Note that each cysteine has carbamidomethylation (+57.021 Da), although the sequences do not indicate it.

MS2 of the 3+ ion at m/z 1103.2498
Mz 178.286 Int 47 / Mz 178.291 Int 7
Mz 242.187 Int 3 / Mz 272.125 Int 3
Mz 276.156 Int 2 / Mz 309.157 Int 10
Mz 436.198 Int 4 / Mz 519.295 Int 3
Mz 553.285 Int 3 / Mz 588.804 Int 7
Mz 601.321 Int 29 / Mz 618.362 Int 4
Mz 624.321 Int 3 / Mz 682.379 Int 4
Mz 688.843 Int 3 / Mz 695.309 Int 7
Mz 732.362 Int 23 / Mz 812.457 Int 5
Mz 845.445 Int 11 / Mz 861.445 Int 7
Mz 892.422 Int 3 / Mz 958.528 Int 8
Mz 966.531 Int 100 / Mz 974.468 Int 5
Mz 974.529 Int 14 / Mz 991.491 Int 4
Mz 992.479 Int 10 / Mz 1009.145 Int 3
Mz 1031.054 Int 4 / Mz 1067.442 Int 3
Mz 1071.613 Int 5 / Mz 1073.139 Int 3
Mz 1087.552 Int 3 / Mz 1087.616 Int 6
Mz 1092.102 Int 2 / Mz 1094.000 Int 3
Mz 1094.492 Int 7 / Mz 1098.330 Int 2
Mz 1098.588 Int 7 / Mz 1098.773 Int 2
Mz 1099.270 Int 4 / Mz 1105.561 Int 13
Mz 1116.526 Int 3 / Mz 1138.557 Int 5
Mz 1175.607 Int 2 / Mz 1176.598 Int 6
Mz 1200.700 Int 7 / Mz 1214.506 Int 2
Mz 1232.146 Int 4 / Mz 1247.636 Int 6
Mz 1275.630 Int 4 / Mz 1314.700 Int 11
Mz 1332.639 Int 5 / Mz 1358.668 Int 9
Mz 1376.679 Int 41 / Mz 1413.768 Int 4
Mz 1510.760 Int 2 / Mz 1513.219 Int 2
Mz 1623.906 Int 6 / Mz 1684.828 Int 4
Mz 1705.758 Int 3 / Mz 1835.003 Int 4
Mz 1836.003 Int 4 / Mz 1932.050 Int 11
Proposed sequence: FIGM(ox)TEPSIIAAEPPNPLVNELIIMPDIEK (confidence 0.99)
Formula: C150H243N33O46S2 | Precursor error: +4.4 ppm | Explained intensity: 65% | From protein: Pyrimidine/purine nucleotide 5'-monophosphate nucleosidase (ppnN, P0ADS0) | Protein's organism: Escherichia coli
Interpreted peaks: {"y17 2+": 966.53, "b13": 1376.68, "y5": 601.32, "y6": 732.36, "b10": 1105.56, "y11": 1314.70, "y7": 845.45, "y17": 1932.05, "b9": 992.48, "int PPN": 309.16, "b13-H2O": 1358.67, "y8": 958.53, "b6": 695.31, "y14": 1623.91, "b12": 1247.64, "b11": 1176.60, "y9": 1071.61, "y14 2+": 812.46, "b9-H2O": 974.47, "y16 isotope": 1836.00, "b16": 1684.83, "y18 2+": 1031.05, "int PPNPLV": 618.36, "y12": 1413.77, "y16": 1835.00, "b10-H2O": 1087.55, "int PPNPL": 519.30, "int AAE": 272.13, "y2": 276.16}

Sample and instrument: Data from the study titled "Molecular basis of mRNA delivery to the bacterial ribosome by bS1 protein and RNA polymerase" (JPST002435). In terms of species, the sample is from Escherichia coli. Recorded for this sample: fraction: peptide SEC fraction 5. Digested with trypsin. Spectra were recorded on Orbitrap Fusion Lumos using HCD fragmentation.